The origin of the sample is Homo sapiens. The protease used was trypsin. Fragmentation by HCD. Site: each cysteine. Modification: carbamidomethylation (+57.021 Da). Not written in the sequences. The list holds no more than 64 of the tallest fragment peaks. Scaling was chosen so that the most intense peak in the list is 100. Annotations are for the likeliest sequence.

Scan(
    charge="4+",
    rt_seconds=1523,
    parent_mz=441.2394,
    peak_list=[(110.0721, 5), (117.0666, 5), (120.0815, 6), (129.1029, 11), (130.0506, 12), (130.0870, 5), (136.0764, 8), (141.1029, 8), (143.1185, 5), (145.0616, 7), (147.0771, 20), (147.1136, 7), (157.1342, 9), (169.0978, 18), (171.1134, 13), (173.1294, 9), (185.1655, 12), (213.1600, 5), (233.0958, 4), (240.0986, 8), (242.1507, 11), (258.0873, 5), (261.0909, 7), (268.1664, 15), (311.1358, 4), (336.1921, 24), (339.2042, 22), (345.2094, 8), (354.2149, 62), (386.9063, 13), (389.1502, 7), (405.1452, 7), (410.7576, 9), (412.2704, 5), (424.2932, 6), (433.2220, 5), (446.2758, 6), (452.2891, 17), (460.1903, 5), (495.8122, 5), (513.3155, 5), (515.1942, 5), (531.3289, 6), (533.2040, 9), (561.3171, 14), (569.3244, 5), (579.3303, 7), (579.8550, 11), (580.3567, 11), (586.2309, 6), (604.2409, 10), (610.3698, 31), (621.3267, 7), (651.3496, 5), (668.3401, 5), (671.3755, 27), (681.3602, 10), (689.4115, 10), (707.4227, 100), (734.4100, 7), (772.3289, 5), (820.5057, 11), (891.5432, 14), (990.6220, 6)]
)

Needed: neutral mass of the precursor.
In daltons, 1760.928, from (m/z − 1.00728) × 4.

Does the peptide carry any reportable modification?
No, none.

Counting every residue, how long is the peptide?
A total of 17 residues.

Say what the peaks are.
147.1136: y1 | 412.2704: y3 | 513.3155: y4 | 610.3698: y5 | 707.4227: y6 | 354.2149: y6++ | 820.5057: y7 | 410.7576: y7++ | 891.5432: y8 | 446.2758: y8++ | 990.6220: y9 | 495.8122: y9++ | 531.3289: y10++ | 579.8550: y11++ | 386.9063: y11+++ | 145.0616: b2 | 405.1452: b4 | 533.2040: b5 | 604.2409: b6 | 772.3289: b8 | 129.1029: y1-H2O | 130.0870: y1-NH3 | 689.4115: y6-H2O | 345.2094: y6-H2O++ | 515.1942: b5-H2O | 586.2309: b6-H2O | 117.0666: a2 | 141.1029: internal AP-CO | 143.1185: internal AV-CO | 169.0978: internal AP | 171.1134: internal AV | 233.0958: internal ME-CO | 242.1507: internal AVA | 261.0909: internal ME | 268.1664: internal PAV | 339.2042: internal APAV | 389.1502: internal MEQ | 433.2220: internal PPTH | 452.2891: internal PAVAL | 460.1903: internal MEQA | 561.3171: internal PPTHK | 110.0721: imm H | 580.3567: y11++ 13C

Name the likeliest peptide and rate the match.
GSMEQAPAVALPPTHKK 99%

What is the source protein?
RelA-associated inhibitor (PPP1R13L, Q8WUF5), residues 525 to 541.